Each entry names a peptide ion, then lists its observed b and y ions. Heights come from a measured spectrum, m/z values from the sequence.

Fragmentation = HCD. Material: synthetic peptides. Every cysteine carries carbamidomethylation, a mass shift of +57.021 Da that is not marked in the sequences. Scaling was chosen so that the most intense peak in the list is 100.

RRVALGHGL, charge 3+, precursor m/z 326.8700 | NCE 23
132.10|22 <y1>,
157.11|4 <b2^2>,
189.12|45 <y2>,
242.16|1 <b4^2>,
298.70|1 <b5^2>,
326.18|4 <y3>,
383.20|5 <y4>,
395.74|100 <b7^2>,
424.25|65 <b8^2>,
496.29|6 <y5>,
567.32|4 <y6>,
653.42|13 <b6>

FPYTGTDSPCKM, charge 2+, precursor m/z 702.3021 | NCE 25
150.06|4 <y1>,
245.13|26 <b2>,
278.15|18 <y2>,
408.19|15 <b3>,
438.18|4 <y3>,
509.24|14 <b4>,
535.24|19 <y4>,
566.26|2 <b5>,
580.24|12 <y10^2>,
622.27|25 <y5>,
627.78|4 <b11^2>,
628.77|100 <y11^2>,
667.31|3 <b6>,
737.30|6 <y6>,
782.34|17 <b7>,
838.34|5 <y7>,
869.37|13 <b8>,
895.36|29 <y8>,
966.42|1 <b9>,
996.41|35 <y9>,
1126.45|23 <b10>,
1159.48|34 <y10>,
1254.55|2 <b11>,
1256.53|6 <y11>

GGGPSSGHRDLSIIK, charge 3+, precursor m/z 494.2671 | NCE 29
115.05|13 <b2>,
147.11|20 <y1>,
172.07|9 <b3>,
260.20|9 <y2>,
269.12|1 <b4>,
422.77|2 <y7^2>,
491.30|4 <y8^2>,
511.24|1 <b11^2>,
519.81|19 <y9^2>,
554.76|10 <b12^2>,
563.32|39 <y10^2>,
573.40|3 <y5>,
606.84|100 <y11^2>,
611.30|8 <b13^2>,
655.36|67 <y12^2>,
667.84|2 <b14^2>,
683.88|40 <y13^2>,
712.39|2 <y14^2>,
1221.60|1 <b13>

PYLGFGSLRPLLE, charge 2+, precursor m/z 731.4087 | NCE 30
148.06|2 <y1>,
261.12|100 <b2>,
374.21|22 <b3>,
431.23|12 <b4>,
471.28|7 <y4>,
578.30|3 <b5>,
601.35|6 <y11^2>,
627.38|6 <y5>,
657.88|11 <b12^2>,
682.88|3 <y12^2>,
740.47|6 <y6>,
827.50|10 <y7>,
884.52|54 <y8>,
991.54|7 <b9>,
1031.59|26 <y9>,
1088.61|92 <y10>,
1201.69|70 <y11>,
1364.76|15 <y12>

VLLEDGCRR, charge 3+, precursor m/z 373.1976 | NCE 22
213.16|7 <b2>,
274.64|8 <y4^2>,
332.15|3 <y5^2>,
396.67|6 <y6^2>,
453.22|100 <y7^2>,
509.76|43 <y8^2>